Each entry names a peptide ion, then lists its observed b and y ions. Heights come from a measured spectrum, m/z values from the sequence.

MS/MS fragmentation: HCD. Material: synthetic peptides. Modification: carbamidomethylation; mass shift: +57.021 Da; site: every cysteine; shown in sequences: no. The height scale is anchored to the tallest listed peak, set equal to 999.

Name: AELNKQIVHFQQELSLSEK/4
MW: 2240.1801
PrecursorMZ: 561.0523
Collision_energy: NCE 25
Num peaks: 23
147.1128 40 y1
201.0870 120 b2
238.6394 28 y4++
282.1554 22 y5++
338.6974 34 y6++
363.1874 173 y3
476.2715 187 y4
479.5930 89 b12+++
522.6072 135 b13+++
531.2773 22 y9++
560.3019 411 b14+++
563.3035 870 y5
589.3126 40 b15+++
654.8566 306 b11++
676.3876 347 y6
681.0407 124 y17+++
684.3675 39 b6
718.8859 565 b12++
724.0549 35 y18+++
783.4072 999 b13++
805.4302 90 y7
839.9492 108 b14++
883.4652 31 b15++

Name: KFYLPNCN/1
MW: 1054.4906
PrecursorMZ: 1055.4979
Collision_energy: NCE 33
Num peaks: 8
133.0608 26 y1
276.1707 38 b2
293.0914 361 y2
407.1343 180 y3
439.2340 74 b3
504.1871 999 y4
552.3181 340 b4
617.2712 177 y5

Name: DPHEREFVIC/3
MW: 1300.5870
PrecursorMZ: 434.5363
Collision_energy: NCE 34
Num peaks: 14
179.0485 999 y1
213.0870 15 b2
292.1326 46 y2
318.1484 6 b5++
382.6697 95 b6++
391.2010 3 y3
456.2039 331 b7++
479.1885 2 b4
505.7382 148 b8++
562.2802 13 b9++
635.2896 3 b5
764.3322 19 b6
911.4006 71 b7
1010.4690 78 b8